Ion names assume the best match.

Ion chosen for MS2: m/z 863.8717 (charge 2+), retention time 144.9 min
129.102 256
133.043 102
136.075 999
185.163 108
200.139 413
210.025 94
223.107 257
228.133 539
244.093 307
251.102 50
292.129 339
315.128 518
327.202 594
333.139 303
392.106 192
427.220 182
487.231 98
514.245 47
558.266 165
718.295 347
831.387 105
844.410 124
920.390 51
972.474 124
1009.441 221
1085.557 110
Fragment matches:
133.043 immonium C(cam)
136.075 immonium Y
200.139 a2
223.107 int. SY-CO
228.133 b2
244.093 int. QD
251.102 int. SY
292.129 int. YQ
315.128 y3-H2O
327.202 b3
333.139 y3
392.106 int. C[Carbamidomethyl]AC[Carbamidomethyl]
427.220 int. PSIE
487.231 b4
514.245 int. PSIES
558.266 b5
718.295 b6
1009.441 y9
Peptide candidates:
#1 NLVC[Carbamidomethyl]AC[Carbamidomethyl]PSIESYQDA: good, 90%
Chemical formula: C71H111N19O27S2
Monoisotopic mass: 1725.7338 Da
Mass error: -2.9 ppm
Explained intensity: 85%
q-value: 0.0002
Precursor neutral mass: 1725.729 Da
Order taken from the database: N1-L2, P7-Y12, Q13-A15

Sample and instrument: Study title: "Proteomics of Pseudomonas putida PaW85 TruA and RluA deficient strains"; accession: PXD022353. Sample species: Pseudomonas putida KT2440. Digestion protease: trypsin. For these measurements the instrument was LTQ Orbitrap XL.